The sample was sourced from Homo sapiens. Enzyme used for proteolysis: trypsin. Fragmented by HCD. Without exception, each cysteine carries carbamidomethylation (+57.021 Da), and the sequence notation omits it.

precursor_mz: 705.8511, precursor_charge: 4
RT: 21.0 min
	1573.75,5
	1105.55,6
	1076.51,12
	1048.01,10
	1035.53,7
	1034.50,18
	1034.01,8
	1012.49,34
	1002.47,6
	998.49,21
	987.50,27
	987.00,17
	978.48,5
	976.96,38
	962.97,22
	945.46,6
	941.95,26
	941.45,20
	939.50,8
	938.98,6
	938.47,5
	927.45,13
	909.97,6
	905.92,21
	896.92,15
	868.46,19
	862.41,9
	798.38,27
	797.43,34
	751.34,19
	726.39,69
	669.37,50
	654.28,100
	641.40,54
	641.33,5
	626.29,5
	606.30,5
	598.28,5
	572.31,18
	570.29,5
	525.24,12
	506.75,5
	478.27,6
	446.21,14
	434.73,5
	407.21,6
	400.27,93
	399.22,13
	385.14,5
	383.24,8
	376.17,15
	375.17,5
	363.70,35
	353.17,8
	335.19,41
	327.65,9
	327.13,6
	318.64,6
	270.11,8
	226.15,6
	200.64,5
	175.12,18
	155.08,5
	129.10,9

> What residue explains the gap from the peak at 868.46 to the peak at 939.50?
gap=71.04; residue=alanine (A); residue mass=71.04

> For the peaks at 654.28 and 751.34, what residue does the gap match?
Gap 97.06: proline (P), residue mass 97.05.

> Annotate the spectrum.
internal PG = 155.08, y1 = 175.12, y3++ = 200.64, internal PK = 226.15, internal PGD = 270.11, b5-H2O++ = 318.64, internal GPGD = 327.13, b5++ = 327.65, y6++ = 335.19, y7++ = 363.70, b6++ = 376.17, y3-NH3 = 383.24, y8++ = 399.22, y3 = 400.27, y9++ = 434.73, b4 = 525.24, y5 = 572.31, a5 = 626.29, b5 = 654.28, y6 = 669.37, y7 = 726.39, b6 = 751.34, y8 = 797.43, b14++ = 798.38, b15++ = 862.41, y9 = 868.46, b16-H2O++ = 896.92, b16++ = 905.92, y18++ = 909.97, y19++ = 938.47, y10 = 939.50, b17++ = 941.45, b17++ 13C = 941.95, b18++ = 976.96, y20-NH3++ = 978.48, y20++ = 987.00, y20++ 13C = 987.50, b9 = 1002.47, b19++ = 1012.49, y21++ = 1035.53, b20++ = 1048.01, b21++ = 1076.51

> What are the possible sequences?
(-17.03)-QRQEEPPPGPQRPDQSAAAAGPGDPKR 99%